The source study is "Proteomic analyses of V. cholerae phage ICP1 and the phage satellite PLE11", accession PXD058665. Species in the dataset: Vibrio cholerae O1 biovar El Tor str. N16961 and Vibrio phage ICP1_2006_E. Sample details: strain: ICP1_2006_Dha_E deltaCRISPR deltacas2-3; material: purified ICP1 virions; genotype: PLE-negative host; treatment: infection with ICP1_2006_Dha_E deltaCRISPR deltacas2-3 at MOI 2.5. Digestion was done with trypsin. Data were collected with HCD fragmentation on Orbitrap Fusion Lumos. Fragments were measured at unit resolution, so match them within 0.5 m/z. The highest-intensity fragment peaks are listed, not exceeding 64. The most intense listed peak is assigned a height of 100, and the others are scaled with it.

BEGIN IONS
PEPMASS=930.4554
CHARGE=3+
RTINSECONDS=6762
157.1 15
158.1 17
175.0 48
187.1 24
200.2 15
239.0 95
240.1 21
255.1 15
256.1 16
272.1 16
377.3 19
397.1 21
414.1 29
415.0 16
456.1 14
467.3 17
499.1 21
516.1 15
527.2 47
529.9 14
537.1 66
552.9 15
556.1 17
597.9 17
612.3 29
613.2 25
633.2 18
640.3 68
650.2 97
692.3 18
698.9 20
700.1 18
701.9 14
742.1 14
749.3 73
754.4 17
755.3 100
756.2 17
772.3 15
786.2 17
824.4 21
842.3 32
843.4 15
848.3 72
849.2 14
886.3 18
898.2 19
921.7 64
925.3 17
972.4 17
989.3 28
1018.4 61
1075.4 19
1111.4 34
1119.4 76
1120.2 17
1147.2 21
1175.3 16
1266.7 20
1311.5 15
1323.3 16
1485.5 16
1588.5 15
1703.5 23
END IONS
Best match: RVDGILVM[Oxidation]C[Carbamidomethyl]SDLTQELQDMLDGHK
Conf.: likely, 70%
Other candidates: RVDGILVMC[Carbamidomethyl]SDLTQELQDM[Oxidation]LDGHK (unlikely, 20%)
From protein: HTH-type transcriptional repressor PurR (purR, A0A085PJN0) | Position in protein: 115-138 | Precursor neutral mass: 2788.344 Da
Fragment matches, assuming the first: 1111.4: b19^2+ | 698.9: y12-H2O^2+ | 377.3: b7^2+ | 925.3: y8-H2O | 256.1: b2 | 456.1: y4